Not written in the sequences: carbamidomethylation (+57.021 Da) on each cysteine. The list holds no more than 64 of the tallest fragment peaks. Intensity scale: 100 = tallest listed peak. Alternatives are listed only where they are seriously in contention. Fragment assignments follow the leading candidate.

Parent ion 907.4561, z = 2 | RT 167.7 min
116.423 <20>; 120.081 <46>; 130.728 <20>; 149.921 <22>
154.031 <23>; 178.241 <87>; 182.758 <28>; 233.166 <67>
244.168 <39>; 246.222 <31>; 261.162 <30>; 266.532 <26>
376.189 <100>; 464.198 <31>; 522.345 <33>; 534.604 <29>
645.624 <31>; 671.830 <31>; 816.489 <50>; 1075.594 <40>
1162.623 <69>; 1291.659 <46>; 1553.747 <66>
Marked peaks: {"816.489": "y(8)", "1075.594": "y(10) +CV", "1162.623": "y(11) +S", "1291.659": "y(12) +E", "261.162": "b(2) +FL", "376.189": "b(3) +D", "233.166": "a(2)", "120.081": "imm. F"}
Assignment: FLDFESCVGDLASILK
Conf.: 0.90
Lower-ranked matches: none in contention
Modifications: only the fixed ones
Matched intensity: 46%
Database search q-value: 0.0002
Order not fixed by the main ion series: F1-L2, C7-V8, G9-K16

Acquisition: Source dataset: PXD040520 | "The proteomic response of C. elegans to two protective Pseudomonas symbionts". Taxonomy: Caenorhabditis elegans. Experimental condition: material: whole body; genotype: wild type; treatment: Pseudomonas lurida MYb11; time: 12 h post L4 (young adult); medium: peptone-free medium plates. Enzyme used for proteolysis: trypsin. The spectra come from Orbitrap Fusion Lumos, and fragmentation was by HCD.